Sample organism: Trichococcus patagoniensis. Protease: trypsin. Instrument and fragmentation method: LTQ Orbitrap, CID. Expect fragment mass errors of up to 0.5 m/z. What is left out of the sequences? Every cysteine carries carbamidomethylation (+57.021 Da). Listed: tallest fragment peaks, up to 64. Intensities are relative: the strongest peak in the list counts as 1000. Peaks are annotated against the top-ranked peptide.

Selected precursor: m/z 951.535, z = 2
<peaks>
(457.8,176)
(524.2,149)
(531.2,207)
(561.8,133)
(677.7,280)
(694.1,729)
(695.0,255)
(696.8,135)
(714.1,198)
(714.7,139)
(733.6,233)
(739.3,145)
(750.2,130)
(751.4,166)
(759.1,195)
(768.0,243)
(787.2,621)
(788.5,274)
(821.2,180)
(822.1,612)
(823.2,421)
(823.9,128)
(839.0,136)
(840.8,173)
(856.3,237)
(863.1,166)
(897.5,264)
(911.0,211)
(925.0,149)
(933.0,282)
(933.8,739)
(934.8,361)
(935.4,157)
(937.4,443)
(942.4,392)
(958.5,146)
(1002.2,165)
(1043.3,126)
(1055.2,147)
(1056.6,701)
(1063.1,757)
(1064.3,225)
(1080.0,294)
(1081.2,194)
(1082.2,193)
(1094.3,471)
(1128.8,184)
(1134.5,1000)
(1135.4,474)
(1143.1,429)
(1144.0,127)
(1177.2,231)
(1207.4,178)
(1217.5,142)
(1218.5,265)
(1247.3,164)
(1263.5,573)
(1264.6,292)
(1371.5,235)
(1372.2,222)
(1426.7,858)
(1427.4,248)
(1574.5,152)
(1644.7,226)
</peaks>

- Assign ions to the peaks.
  531.2	y5
694.1	y6
822.1	y7
1134.5	y10
1263.5	y11
1426.7	y12
787.2	y13²⁺
1644.7	y14
768.0	b7
839.0	b8
1371.5	b12
750.2	b7-H2O
821.2	b8-H2O
942.4	precursor-H2O²⁺
695.0	y6 iso1
1135.4	y10 iso1
1264.6	y11 iso1

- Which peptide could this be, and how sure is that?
  GSLAFYEALQKYGTLLK (confidence 90%)